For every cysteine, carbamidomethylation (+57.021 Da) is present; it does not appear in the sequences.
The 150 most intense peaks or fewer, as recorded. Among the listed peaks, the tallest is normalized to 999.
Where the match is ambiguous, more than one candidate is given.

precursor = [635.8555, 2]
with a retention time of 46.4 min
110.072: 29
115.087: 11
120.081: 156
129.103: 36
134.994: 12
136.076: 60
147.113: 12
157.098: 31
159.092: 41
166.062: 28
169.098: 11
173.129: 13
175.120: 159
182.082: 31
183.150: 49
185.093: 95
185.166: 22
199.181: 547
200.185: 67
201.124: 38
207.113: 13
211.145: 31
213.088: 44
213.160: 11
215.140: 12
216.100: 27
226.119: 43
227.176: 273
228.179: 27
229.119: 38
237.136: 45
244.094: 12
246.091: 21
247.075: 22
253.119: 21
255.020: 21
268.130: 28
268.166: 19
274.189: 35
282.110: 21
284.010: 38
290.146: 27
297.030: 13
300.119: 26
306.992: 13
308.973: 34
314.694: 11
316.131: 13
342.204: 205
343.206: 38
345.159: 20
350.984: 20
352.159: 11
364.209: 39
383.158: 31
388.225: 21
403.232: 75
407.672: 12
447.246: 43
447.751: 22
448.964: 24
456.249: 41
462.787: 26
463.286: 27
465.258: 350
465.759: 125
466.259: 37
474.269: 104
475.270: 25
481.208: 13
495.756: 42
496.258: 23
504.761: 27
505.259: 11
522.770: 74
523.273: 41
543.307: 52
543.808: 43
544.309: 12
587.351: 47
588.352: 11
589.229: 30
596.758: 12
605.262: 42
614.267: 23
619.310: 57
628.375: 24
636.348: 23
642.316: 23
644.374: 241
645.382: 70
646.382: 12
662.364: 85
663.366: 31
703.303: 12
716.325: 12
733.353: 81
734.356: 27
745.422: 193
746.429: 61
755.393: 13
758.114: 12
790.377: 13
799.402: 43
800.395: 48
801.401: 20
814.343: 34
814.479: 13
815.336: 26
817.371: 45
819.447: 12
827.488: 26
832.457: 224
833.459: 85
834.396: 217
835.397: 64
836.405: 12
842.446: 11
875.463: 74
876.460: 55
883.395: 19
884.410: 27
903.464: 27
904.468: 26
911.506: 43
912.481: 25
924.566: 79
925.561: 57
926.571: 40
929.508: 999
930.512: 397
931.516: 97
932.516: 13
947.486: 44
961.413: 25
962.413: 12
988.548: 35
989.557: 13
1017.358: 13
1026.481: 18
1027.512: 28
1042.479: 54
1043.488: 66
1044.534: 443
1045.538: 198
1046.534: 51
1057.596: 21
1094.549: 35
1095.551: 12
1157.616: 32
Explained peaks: 157.098 = int(PS-CO), 175.120 = y1, 185.093 = int(PS), 199.181 = a2, 200.185 = a2 iso1, 201.124 = int(LD-CO), 213.088 = int(DP), 227.176 = b2, 228.179 = b2 iso1, 229.119 = int(LD), 282.110 = int(DPS-H2O), 290.146 = y2, 300.119 = int(DPS), 342.204 = b3, 343.206 = b3 iso1, 364.209 = y7-H2O 2+, 403.232 = y3, 456.249 = y9-H2O 2+, 465.258 = y9 2+, 465.759 = y9 2+ iso1, 466.259 = y9 2+ iso2, 474.269 = y4, 475.270 = y4 iso1, 522.770 = y10 2+, 523.273 = y10 2+ iso1, 587.351 = y5, 588.352 = y5 iso1, 644.374 = y6, 645.382 = y6 iso1, 646.382 = y6 iso2, 745.422 = y7, 746.429 = y7 iso1, 832.457 = y8, 833.459 = y8 iso1, 911.506 = y9-H2O, 912.481 = y9-NH3, 929.508 = y9, 930.512 = y9 iso1, 931.516 = y9 iso2, 932.516 = y9 iso3, 1027.512 = y10-NH3, 1044.534 = y10, 1045.538 = y10 iso1, 1046.534 = y10 iso2, 1157.616 = y11
Possible identities:
1) LLDPSTGLALDR (0.99)
Modified residues: none
Molecular formula: C55H95N15O19
Bond coverage: 11 of 11
Protein match: Protocadherin-12 (PCDH12, Q9NPG4)
Position in protein: 1038-1049
Species: Homo sapiens
Measured neutral mass: 1269.696 Da

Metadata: Source organism: Homo sapiens. The method of fragmentation was HCD.